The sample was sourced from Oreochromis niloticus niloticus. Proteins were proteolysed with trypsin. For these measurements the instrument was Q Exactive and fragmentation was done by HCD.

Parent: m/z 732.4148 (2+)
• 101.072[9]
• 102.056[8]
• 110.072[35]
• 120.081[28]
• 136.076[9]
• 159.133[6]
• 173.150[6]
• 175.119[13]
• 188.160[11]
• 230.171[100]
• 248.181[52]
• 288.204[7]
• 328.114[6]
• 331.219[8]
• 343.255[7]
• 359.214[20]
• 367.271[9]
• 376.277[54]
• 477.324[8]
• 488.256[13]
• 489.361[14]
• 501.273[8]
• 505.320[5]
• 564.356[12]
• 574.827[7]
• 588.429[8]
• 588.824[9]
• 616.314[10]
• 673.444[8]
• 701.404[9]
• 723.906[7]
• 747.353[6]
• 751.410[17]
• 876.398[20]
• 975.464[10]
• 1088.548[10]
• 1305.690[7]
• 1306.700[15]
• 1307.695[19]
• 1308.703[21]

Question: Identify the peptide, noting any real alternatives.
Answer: [TMT6plex]-EEQMEVIK[TMT6plex] - high, 99%

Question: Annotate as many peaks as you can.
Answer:
mz,ion
101.07,imm Q
102.06,imm E
230.17,intact tag
331.22,a1
359.21,b1
376.28,y1
488.26,b2
489.36,y2
588.43,y3
616.31,b3
723.91,precursor-NH3^2+
747.35,b4
876.40,b5
975.46,b6
1088.55,b7